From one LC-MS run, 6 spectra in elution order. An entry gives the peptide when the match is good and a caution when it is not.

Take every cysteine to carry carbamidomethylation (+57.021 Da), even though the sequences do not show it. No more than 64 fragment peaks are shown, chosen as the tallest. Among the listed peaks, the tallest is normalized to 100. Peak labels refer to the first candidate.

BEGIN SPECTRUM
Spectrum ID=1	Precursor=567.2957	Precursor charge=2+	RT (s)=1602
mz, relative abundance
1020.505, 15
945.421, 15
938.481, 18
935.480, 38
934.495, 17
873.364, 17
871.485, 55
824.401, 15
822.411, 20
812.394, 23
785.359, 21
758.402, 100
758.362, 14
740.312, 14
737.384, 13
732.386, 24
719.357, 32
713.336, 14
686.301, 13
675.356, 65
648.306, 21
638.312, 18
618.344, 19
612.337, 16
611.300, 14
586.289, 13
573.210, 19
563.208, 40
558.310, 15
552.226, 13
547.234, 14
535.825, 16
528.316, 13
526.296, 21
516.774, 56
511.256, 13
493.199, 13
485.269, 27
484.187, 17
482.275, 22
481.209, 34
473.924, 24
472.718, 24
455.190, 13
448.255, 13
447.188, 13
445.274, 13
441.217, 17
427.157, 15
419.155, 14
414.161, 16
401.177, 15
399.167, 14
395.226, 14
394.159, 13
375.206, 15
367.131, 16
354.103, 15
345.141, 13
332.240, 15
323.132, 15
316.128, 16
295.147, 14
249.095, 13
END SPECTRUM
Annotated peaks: 395.226 b(4)-CH4SO, 441.217 b(4)-H2O, 516.774 y(10)++, 611.300 b(6)-CH4SO, 675.356 y(7), 758.402 y(8)-CH4SO, 785.359 b(8)-H2O, 822.411 y(8), 871.485 y(9)-CH4SO, 935.480 y(9)
Rank 1: TPLM(ox)TDGAAIK (confidence 90%)
Error: -2.6 ppm; Bonds covered: 4 of 10; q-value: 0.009

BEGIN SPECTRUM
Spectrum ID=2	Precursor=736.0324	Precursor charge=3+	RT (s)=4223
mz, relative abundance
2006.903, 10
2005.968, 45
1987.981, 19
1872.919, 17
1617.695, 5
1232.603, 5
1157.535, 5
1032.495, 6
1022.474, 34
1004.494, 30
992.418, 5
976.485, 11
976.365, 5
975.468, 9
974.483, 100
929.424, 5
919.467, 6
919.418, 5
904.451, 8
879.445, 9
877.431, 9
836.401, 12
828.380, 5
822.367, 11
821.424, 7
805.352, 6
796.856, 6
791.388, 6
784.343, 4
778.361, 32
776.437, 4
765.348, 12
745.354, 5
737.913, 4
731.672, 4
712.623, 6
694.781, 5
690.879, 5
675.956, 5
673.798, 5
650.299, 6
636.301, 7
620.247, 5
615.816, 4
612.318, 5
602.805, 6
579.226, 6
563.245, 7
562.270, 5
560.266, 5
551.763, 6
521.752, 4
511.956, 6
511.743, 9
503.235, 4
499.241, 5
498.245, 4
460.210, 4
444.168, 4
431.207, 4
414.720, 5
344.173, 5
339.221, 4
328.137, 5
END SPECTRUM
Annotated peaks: 431.207 b(4), 503.235 b(9)-NH3++, 511.743 b(9)++, 560.266 b(10)++, 612.318 y(11)-H2O++, 778.361 y(6), 836.401 b(7), 877.431 y(7), 879.445 y(15)-H2O++, 974.483 y(8), 1022.474 b(9), 1232.603 b(11), 1987.981 y(17)-H2O, 2005.968 y(17)
Rank 1: SIETNKYEGPLPVMEELEK (confidence 90%)
Error: -5.5 ppm; Bonds covered: 8 of 18; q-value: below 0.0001

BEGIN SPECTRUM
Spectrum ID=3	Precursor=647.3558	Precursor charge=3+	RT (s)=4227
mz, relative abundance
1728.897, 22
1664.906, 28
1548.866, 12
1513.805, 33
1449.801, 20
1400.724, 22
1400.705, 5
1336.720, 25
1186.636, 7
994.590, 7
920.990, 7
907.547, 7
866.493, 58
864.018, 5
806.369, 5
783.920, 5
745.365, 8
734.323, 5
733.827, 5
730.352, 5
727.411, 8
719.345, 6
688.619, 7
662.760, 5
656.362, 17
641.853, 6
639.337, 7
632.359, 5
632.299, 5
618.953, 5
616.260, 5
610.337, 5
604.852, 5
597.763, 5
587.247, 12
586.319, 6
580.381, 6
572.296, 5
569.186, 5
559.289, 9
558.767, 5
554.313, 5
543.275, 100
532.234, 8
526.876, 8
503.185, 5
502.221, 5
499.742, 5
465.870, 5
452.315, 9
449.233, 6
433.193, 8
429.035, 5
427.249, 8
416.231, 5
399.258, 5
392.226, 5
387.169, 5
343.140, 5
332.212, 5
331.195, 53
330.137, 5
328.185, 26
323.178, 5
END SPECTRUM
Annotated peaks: 328.185 b(3), 331.195 y(3), 399.258 a(4), 427.249 b(4), 543.275 y(5), 586.319 b(10)++, 639.337 y(6)-NH3, 656.362 y(6), 866.493 y(8), 920.990 y(16)++, 994.590 y(9), 1336.720 y(12)-CH4SO, 1400.724 y(12), 1449.801 y(13)-CH4SO, 1513.805 y(13), 1548.866 y(14)-CH4SO
Rank 1: VLDVLMM(ox)QKPIIPDPSK (confidence 65%); or VLDVLM(ox)MQKPIIPDPSK (confidence 30%)
Too few site-determining ions to place the modification firmly.

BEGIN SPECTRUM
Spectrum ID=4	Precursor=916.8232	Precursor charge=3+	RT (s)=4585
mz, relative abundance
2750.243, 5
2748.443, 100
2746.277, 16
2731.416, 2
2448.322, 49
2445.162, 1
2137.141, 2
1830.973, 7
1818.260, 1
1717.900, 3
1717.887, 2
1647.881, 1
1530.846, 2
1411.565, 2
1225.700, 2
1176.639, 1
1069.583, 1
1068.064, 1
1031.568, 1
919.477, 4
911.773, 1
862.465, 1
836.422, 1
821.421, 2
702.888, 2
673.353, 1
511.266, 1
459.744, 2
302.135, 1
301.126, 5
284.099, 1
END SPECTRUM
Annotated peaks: 301.126 b(2), 459.744 y(8)++, 511.266 b(4), 702.888 y(12)++, 821.421 y(7), 862.465 y(22)+++, 1031.568 y(9), 1647.881 y(14), 1717.900 b(14), 1830.973 b(15), 2137.141 y(18), 2448.322 y(21), 2748.443 precursor
Rank 1: YHPLTFIQTDKPIYIPGQTVNFR (confidence 90%)
Error: +1.5 ppm; Bonds covered: 9 of 22; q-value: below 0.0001

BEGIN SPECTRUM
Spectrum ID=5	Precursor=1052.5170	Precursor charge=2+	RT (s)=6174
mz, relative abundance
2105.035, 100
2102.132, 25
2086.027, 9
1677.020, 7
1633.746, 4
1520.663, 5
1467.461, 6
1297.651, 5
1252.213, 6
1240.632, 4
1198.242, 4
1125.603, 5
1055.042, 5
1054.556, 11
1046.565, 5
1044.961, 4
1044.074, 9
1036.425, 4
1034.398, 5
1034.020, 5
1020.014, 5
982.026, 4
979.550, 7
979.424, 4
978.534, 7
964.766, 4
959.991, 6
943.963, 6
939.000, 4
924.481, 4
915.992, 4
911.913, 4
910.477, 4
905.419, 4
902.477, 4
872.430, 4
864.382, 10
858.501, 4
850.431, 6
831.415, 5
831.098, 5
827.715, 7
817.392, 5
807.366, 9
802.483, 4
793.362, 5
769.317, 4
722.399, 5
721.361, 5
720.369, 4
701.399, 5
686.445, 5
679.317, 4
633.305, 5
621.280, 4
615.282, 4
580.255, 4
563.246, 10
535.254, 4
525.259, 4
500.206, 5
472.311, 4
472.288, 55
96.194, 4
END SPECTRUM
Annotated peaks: 472.288 y(4), 563.246 b(5), 807.366 b(7), 864.382 b(8), 959.991 y(16)++, 978.534 y(8), 979.424 b(9), 1125.603 y(9), 1240.632 y(10), 1297.651 y(11)
Rank 1: NAFTEMLGDFFM(ox)VIPSIR (confidence 90%)
Error: +1.2 ppm; Bonds covered: 7 of 17; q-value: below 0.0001

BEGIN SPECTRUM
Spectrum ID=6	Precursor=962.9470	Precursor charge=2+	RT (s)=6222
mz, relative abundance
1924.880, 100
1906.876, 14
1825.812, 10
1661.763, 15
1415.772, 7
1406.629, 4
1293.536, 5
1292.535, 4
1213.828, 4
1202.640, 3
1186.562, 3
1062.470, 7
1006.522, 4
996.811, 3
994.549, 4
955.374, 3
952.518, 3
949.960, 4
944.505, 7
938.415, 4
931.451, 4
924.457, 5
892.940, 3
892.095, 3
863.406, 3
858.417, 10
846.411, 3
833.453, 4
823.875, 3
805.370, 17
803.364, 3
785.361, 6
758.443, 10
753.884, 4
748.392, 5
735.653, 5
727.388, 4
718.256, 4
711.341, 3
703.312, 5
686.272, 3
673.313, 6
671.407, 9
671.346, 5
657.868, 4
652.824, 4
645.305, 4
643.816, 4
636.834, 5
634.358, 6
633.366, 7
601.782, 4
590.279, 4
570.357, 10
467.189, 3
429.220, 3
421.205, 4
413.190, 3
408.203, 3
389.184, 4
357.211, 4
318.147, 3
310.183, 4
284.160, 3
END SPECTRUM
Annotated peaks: 389.184 b(4)-H2O, 633.366 b(6), 703.312 y(12)++, 711.341 y(6), 748.392 b(7), 803.364 y(14)++, 858.417 y(7), 863.406 b(8), 1062.470 y(9), 1292.535 y(11), 1293.536 y(11) M+1, 1825.812 y(16), 1924.880 precursor
Rank 1: VYGSLLDDGM(ox)FCAGYLK (confidence 90%)
Error: +2.5 ppm; Bonds covered: 8 of 16; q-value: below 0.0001

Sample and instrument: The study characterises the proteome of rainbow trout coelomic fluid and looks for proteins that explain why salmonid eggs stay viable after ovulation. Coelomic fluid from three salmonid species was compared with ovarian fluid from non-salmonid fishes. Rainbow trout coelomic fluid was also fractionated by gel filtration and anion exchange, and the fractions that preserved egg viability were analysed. Proteolysis was carried out with trypsin. The spectra were recorded on timsTOF Pro.